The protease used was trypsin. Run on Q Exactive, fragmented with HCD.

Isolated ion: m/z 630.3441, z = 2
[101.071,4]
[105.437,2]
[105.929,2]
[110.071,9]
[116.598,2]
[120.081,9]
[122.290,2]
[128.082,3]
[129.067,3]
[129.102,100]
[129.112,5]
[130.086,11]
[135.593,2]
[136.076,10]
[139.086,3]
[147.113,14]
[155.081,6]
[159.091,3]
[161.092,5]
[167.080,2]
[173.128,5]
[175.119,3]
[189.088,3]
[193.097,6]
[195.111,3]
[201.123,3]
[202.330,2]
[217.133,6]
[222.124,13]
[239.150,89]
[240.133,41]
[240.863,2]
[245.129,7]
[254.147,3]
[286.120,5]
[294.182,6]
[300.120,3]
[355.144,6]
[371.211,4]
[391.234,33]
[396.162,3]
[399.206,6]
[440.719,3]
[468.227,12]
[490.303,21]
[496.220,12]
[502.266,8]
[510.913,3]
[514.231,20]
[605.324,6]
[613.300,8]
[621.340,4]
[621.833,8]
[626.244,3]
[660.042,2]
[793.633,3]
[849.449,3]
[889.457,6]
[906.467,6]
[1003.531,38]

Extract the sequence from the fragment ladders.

The precursor at m/z 630.3441 with charge 2+ has a neutral mass of 1258.674 Da.

Take water plus a proton (19.018) as the start and read the y series from the C-terminus:
y1 147.113: +128.095 = K
y2 294.182: +147.069 = F
y3 391.234: +97.052 = P
y4 490.303: +99.069 = V
y5 605.324: +115.021 = D
y7 849.449: +244.125 = a gap consistent with F + P, or L/I + M
y8 906.467: +57.018 = G
y9 1003.531: +97.064 = P
Mass difference, last y ion to MH+: 256.15 = a gap consistent with K + Q

Result: [gap 256.15]PG[gap 244.125]DVPFK, incomplete where a mass is shown.

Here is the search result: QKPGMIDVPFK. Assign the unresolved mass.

256.15: QK, 256.154 by calculation
244.125: MI, 244.125 by calculation
Its calculated mass is 1258.674 Da, and the precursor gives 1258.674.

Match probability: 99%
Peak labels: {"a1": 101.071, "imm F": 120.081, "y1-H2O": 129.102, "y1-NH3": 130.086, "y1": 147.113, "PG internal": 155.081, "PF-CO internal": 217.133, "b2-H2O": 239.150, "b2-NH3": 240.133, "PF internal": 245.129, "PGM internal": 286.120, "y2": 294.182, "y3": 391.234, "PGMI internal": 399.206, "y4": 490.303, "y9++": 502.266, "PGMID internal": 514.231, "y5": 605.324, "PGMIDV internal": 613.300, "prec-H2O++": 621.340, "prec-NH3++": 621.833, "y7": 849.449, "y8-NH3": 889.457, "y8": 906.467, "y9": 1003.531}